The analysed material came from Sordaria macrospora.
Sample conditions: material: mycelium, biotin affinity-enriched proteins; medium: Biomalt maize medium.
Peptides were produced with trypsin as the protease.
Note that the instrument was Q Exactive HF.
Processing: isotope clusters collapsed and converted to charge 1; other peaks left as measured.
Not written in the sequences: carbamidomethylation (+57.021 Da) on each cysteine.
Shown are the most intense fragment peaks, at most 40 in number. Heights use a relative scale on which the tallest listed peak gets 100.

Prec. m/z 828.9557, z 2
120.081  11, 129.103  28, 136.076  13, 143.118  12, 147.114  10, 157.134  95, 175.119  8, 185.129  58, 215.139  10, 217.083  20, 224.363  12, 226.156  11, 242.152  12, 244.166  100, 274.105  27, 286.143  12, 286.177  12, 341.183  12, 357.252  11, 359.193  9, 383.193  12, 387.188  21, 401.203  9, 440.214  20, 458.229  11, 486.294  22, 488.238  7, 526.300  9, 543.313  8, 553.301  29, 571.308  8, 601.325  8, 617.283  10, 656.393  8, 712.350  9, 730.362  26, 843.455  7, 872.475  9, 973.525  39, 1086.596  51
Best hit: ALTDGIITDTGIEIPK
How sure: 0.99
Modifications: none
Chemical formula: C73H125N17O26
Error: -0.8 ppm
Bonds covered: 12 of 15
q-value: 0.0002
Source protein: Cytochrome P450 (SMACR_03578, A0A8S9A629)
Taxon: Sordaria macrospora
Observed mass: 1655.897 Da
Order not fixed by the main ion series: A1-L2, D9-T10, G11-I12
Identified fragments:
- y1-H2O, 129.103
- y1, 147.114
- a2, 157.134
- b2, 185.129
- internal LT, 215.139
- internal TD, 217.083
- y2-H2O, 226.156
- y2, 244.166
- internal TDG, 274.105
- internal DGI, 286.143
- b3, 286.177
- y3, 357.252
- b4-H2O, 383.193
- internal LTDG, 387.188
- b4, 401.203
- b5-H2O, 440.214
- b5, 458.229
- y4, 486.294
- a6, 543.313
- b6-H2O, 553.301
- b6, 571.308
- y6, 656.393
- y8, 872.475
- y9, 973.525
- y10, 1086.596